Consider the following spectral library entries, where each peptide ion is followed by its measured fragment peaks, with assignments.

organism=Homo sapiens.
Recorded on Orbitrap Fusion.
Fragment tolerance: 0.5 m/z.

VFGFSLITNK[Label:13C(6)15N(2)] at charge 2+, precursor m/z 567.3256
    110.05/8.2%
    120.09/100.0% = Imm-F
    121.08/9.1%
    136.11/11.1%
    137.10/15.2% = y1-H2O
    155.07/10.9% = y1
    157.07/6.3%
    159.07/6.8%
    171.08/6.6%
    173.06/7.0%
    185.09/7.0%
    186.10/11.7%
    201.12/8.8%
    205.07/7.1%
    219.11/58.4% = a2
    220.11/7.5%
    233.09/7.5%
    234.05/6.5%
    247.11/13.6% = b2
    249.14/6.4%
    269.11/12.0% = y2
    274.10/5.9%
    284.08/7.5%
    292.14/8.9%
    304.15/9.4% = b3
    370.18/25.3% = y3
    371.12/6.3% = y3 isotope
    387.16/13.1%
    405.18/10.1%
    483.28/13.1% = y4
    596.32/6.9% = y5
    683.42/17.0% = y6
    700.37/12.8%
    701.35/15.8%
    702.42/8.7%
    830.42/5.8% = y7
    848.45/5.9% = b8-NH3
    887.46/32.4% = y8
    888.46/18.2% = y8 isotope
    1034.55/9.5% = y9
Confidence: confident, 99%

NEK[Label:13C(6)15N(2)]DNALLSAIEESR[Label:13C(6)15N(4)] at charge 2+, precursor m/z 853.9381
    175.08/8.6%
    185.05/12.3% = y1
    199.07/9.7%
    216.05/19.7% = a2
    226.02/11.1% = b2-H2O
    244.08/18.8% = b2
    248.11/13.3%
    254.06/9.7% = y2-H2O
    272.10/30.9% = y2
    276.14/10.4%
    301.12/8.5%
    363.15/10.0% = b3-NH3
    401.16/16.2% = y3
    478.20/12.4% = b4-NH3
    495.23/19.4% = b4
    530.23/17.4% = y4
    643.32/15.7% = y5
    663.30/14.2% = b6-NH3
    680.31/10.3% = b6
    714.37/27.6% = y6
    715.37/9.1% = y6 isotope
    732.49/33.4% = y13^2
    793.41/12.1% = b7
    800.50/8.8%
    801.37/86.9% = y7
    802.36/34.2% = y7 isotope
    836.55/11.4%
    845.54/22.7%
    914.44/100.0% = y8
    915.42/38.2% = y8 isotope
    1027.51/72.9% = y9
    1028.52/34.8% = y9 isotope
    1098.50/48.0% = y10
    1099.56/22.6% = y10 isotope
    1212.56/64.7% = y11
    1213.57/42.5% = y11 isotope
    1327.56/87.2% = y12
    1328.59/70.3% = y12 isotope
    1463.63/12.3% = y13
    1464.65/10.1% = y13 isotope
Confidence: confident, 99%

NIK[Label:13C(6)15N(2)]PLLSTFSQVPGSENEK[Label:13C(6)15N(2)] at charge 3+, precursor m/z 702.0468
    183.12/12.5% = b3^2
    185.15/6.2%
    200.06/21.3% = a2
    201.07/6.0%
    216.09/11.7%
    217.08/7.8%
    228.11/11.0% = b2
    284.10/6.0% = y2
    324.23/6.1%
    371.16/7.4%
    381.10/6.0% = y3-NH3
    384.76/25.8% = y7^2
    398.25/10.9% = y3
    411.43/6.3%
    420.36/13.4%
    429.22/6.6%
    587.21/7.2%
    588.27/29.2%
    589.21/12.0%
    614.19/15.6% = y5
    622.33/6.0%
    632.27/7.2%
    671.25/14.6% = y6
    687.45/7.8% = b6
    688.48/6.3%
    750.32/8.9% = y7-H2O
    751.35/8.4%
    752.25/6.5%
    758.40/8.0%
    767.34/6.3%
    768.32/100.0% = y7
    769.35/35.2% = y7 isotope
    770.31/6.6%
    856.31/7.7%
    857.46/11.9% = b8-H2O
    858.47/6.5%
    867.31/12.5% = y8
    875.51/11.9% = b8
    876.43/7.7% = b8 isotope
    994.57/6.4%
Confidence: confident, 99%

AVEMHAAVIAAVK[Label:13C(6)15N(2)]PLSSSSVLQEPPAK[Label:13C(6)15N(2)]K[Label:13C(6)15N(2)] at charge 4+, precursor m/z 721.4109
    171.05/15.7% = b2
    185.08/15.0%
    187.11/12.4%
    212.06/22.5%
    242.10/14.1%
    311.16/21.0%
    329.18/22.0%
    402.26/21.5%
    410.27/14.1%
    459.26/15.8% = y4
    556.39/100.0% = y5
    557.28/23.3% = y5 isotope
    634.44/13.3%
    639.30/15.2% = b6
    662.45/19.5%
    667.34/12.5% = y6-H2O
    685.51/14.0% = y6
    710.36/18.0% = b7
    792.42/13.5% = y15^2
    795.45/13.0% = y7-H2O
    796.47/23.9% = y7-NH3
    809.40/33.4% = b8
    810.36/19.6% = b8 isotope
    813.44/21.3% = y7
    887.53/72.4%
    888.57/23.0%
    920.68/19.7% = b19-H2O^2
    922.34/20.4% = b9
    923.47/13.5% = b9 isotope
    926.53/31.3% = y8
    927.50/13.8% = y8 isotope
    970.39/12.3%
    993.43/19.8% = b10
    998.55/27.2%
    1064.52/17.3% = b11
    1065.54/15.4%
    1114.63/25.7%
    1163.55/26.3% = b12
    1164.53/19.5% = b12 isotope
    1165.48/13.2%
Confidence: confident, 99%